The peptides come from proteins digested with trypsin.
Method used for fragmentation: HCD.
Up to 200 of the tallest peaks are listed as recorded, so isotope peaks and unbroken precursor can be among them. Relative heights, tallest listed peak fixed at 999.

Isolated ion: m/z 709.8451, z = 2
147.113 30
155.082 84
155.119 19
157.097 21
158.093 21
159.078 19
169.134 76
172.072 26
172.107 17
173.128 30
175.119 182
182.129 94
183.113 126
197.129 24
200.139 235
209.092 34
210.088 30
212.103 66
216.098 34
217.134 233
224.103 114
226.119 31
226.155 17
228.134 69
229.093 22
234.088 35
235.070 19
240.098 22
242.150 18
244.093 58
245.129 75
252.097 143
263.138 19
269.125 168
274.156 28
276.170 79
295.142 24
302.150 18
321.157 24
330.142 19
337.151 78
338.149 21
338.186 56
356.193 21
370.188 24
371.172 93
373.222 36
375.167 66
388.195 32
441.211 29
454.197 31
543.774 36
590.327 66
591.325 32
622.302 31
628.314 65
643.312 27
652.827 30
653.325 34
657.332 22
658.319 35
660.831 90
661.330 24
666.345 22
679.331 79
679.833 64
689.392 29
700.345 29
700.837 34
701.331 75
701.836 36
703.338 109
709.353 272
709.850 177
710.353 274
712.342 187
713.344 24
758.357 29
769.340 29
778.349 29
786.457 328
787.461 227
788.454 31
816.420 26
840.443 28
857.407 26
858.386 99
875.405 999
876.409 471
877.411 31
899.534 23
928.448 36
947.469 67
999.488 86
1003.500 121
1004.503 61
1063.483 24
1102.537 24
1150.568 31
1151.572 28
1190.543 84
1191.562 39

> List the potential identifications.
NGPFKPNYYRY (99%)

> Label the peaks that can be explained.
b2+	172.072
b3-NH3+	252.097
b3+	269.125
internal-GPF	302.150
y2-NH3+	321.157
y2+	338.186
internal-PFK	373.222
internal-PNY	375.167
y10++	652.827
y10++ isotope	653.325
p-H2O++	700.837
p-NH3++	701.331
p-NH3++ isotope	701.836
p++	709.850
p++ isotope	710.353
y5+	778.349
y6-NH3+	858.386
y6+	875.405
y6+ isotope	876.409
y6+ 2nd isotope	877.411
y7+	1003.500
y7+ isotope	1004.503
y8+	1150.568
y8+ isotope	1151.572

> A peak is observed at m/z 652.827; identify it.
The annotation at m/z 652.827 is y10++, which stands for the last 10 residues (GPFKPNYYRY), charge 2+.

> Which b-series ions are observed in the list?
b2 and b3.

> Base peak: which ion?
Identity of m/z 875.405: y6+ - the last 6 residues (PNYYRY), charge 1+.

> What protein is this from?
Adenosylhomocysteinase like 2 (AHCYL2, A0A3Q2HT50), residues 652 to 662; number of other genes with the same peptide: 2.